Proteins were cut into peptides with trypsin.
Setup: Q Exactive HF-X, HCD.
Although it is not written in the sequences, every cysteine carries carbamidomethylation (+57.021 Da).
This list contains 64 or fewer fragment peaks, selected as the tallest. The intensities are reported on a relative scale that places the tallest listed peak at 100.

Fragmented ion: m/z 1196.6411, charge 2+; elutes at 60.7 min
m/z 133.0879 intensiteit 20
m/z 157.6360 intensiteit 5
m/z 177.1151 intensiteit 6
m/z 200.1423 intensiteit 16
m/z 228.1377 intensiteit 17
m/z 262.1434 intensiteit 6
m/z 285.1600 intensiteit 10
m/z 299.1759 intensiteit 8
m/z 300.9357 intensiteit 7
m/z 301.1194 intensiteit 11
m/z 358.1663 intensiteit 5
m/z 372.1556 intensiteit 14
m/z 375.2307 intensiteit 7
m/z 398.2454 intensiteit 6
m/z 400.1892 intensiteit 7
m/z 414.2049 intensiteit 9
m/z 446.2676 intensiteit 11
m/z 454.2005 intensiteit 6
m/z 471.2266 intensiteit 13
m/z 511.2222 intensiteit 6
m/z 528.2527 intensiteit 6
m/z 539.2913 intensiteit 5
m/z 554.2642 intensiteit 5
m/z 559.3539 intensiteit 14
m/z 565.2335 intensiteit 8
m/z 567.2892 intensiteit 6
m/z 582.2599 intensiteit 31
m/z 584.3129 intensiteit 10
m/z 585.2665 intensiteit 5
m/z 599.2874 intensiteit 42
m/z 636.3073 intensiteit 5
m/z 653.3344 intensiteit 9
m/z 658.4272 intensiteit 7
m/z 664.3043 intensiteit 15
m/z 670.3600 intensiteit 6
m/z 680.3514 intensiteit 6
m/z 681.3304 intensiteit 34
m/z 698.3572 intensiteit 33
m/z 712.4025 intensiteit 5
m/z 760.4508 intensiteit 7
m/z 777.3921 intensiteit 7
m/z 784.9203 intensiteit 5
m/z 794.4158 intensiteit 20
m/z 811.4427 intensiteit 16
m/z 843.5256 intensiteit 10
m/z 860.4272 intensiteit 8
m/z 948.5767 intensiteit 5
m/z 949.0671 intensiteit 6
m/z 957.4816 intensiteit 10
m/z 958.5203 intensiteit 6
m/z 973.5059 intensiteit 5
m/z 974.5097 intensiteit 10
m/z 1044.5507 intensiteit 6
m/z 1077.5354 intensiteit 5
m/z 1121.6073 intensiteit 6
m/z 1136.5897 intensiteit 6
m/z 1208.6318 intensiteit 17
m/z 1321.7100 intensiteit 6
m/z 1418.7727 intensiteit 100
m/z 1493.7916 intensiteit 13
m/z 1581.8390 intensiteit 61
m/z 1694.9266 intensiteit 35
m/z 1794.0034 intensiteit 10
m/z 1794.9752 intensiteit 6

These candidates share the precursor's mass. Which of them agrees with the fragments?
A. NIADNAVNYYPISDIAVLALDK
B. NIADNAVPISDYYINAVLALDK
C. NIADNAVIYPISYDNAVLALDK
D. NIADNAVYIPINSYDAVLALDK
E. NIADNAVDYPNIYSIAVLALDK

C, i.e. NIADNAVIYPISYDNAVLALDK.

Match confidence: 0.99
Fragment matches:
| m/z | ion |
|---|---|
| 200.1423 | a2 |
| 228.1377 | b2 |
| 262.1434 | y2 |
| 285.1600 | int(NAV) |
| 299.1759 | b3 |
| 301.1194 | int(ADN) |
| 372.1556 | int(ADNA) |
| 375.2307 | y3 |
| 398.2454 | int(NAVI) |
| 400.1892 | int(DNAV) |
| 414.2049 | b4 |
| 446.2676 | y4 |
| 511.2222 | b5-NH3 |
| 528.2527 | b5 |
| 559.3539 | y5 |
| 582.2599 | b6-NH3 |
| 599.2874 | b6 |
| 658.4272 | y6 |
| 670.3600 | a7 |
| 680.3514 | b7-H2O |
| 681.3304 | b7-NH3 |
| 698.3572 | b7 |
| 794.4158 | b8-NH3 |
| 811.4427 | b8 |
| 957.4816 | b9-NH3 |
| 974.5097 | b9 |
| 1121.6073 | y10 |
| 1208.6318 | y11 |
| 1321.7100 | y12 |
| 1418.7727 | y13 |
| 1581.8390 | y14 |
| 1694.9266 | y15 |
| 1794.0034 | y16 |